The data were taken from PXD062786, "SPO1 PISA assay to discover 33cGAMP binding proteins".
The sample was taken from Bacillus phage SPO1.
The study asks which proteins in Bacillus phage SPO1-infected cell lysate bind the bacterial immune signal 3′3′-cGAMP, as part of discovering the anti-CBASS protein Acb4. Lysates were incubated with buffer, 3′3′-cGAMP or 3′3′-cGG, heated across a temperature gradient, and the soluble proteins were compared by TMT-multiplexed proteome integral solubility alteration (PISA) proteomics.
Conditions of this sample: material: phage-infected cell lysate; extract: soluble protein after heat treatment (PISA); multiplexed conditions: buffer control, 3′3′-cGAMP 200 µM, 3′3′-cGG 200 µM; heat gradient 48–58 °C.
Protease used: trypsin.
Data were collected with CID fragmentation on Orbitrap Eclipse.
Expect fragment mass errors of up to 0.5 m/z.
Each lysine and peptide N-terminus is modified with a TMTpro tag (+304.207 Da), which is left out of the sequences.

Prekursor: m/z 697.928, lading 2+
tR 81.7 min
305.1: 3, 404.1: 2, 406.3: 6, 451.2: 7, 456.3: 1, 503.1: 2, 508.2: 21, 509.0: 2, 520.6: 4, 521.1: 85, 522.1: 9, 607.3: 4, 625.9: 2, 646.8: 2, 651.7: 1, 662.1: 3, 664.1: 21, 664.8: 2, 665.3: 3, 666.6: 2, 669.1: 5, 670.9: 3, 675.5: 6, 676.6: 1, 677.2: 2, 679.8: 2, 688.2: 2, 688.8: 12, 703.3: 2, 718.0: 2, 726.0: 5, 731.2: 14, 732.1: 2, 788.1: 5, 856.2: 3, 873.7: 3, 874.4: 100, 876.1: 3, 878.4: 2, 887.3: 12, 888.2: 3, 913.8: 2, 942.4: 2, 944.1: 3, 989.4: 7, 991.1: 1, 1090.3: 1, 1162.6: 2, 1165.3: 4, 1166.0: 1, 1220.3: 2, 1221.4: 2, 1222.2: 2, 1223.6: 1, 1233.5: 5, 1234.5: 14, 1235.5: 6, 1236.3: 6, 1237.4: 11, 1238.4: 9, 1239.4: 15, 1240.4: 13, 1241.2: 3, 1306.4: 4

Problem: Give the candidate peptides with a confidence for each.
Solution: TDPIGVGK
Posterior probability: 99%
Other possibilities: none

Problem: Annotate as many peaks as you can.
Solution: 406.3 b1; 451.2 y1; 508.2 y2; 509.0 y2 iso1; 521.1 b2; 522.1 b2 iso1; 607.3 y3; 664.1 y4; 688.8 precursor-H2O²⁺; 731.2 b4; 732.1 b4 iso1; 788.1 b5; 874.4 y6; 887.3 b6; 888.2 b6 iso1; 989.4 y7

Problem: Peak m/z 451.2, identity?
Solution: The peak at m/z 451.2 comes from y1, that is, the last residue (K), charge 1+.